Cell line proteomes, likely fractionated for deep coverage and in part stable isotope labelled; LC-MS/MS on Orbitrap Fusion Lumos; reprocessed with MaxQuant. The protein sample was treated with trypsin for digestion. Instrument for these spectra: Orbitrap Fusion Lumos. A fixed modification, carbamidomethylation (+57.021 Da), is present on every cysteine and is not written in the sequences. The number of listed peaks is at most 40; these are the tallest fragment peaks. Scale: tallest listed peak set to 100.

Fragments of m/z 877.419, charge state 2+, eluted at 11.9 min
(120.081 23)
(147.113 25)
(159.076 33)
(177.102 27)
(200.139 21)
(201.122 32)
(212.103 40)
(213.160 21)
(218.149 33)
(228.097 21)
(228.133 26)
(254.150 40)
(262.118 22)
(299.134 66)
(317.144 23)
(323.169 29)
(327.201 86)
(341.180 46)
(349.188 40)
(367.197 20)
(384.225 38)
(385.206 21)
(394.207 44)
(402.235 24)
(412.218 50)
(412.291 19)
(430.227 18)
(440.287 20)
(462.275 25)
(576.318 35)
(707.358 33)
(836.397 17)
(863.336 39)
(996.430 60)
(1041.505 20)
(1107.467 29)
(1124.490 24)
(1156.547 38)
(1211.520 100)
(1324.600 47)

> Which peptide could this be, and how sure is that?
ASASLLSQCEMNLMAK
Certainty: 99%

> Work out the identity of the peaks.
y1+ +K 147.113, y2+ +A 218.149, y3+ +M 349.188, y4+ +L 462.275, y5+ +N 576.318, y6+ +M 707.358, y7+ +E 836.397, y8+ +C 996.430, y9+ +Q 1124.490, y10+ +S 1211.520, y11+ +L 1324.600, b2+ +AS 159.076, b4+ +AS 317.144, b5+ +L 430.227, y2-H2O+ 200.139, y2-NH3+ 201.122, y9-NH3+ 1107.467, b3-H2O+ 212.103, b4-H2O+ 299.134, b5-H2O+ 412.218, a5+ 402.235, NL internal 228.133

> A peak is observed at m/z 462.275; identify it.
That peak, m/z 462.275, is y4+: the last 4 residues (LMAK), charge 1+.

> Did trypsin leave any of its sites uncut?
Missed cleavages: none.

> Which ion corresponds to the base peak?
The peak at m/z 1211.520 belongs to y10+, i.e. the last 10 residues (SQCEMNLMAK), charge 1+.